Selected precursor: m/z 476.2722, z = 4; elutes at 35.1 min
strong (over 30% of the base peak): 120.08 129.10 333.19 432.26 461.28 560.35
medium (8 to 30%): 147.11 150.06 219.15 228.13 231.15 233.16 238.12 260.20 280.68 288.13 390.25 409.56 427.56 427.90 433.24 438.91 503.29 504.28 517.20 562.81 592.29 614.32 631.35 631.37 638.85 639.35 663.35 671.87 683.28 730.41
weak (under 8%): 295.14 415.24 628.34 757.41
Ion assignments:
  147.11 y1
  390.25 y3
  461.28 y4
  231.15 y4++
  560.35 y5
  280.68 y5++
  757.41 y14++
  504.28 b4
  562.81 b10++
  671.87 b12++
  129.10 y1-H2O
  663.35 b12-NH3++
  228.13 internal LN
  120.08 F immonium
Top candidate: KFLDAGHKLNFAVASRK
Estimated probability: 99%
Molecular formula: C87H140N26O22
Organism: Homo sapiens
Order taken from the database: K1-L3, A5-N10, F11-A12, S15-R16

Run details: Taxon: Homo sapiens. Protease used: trypsin. Fragmentation type: HCD.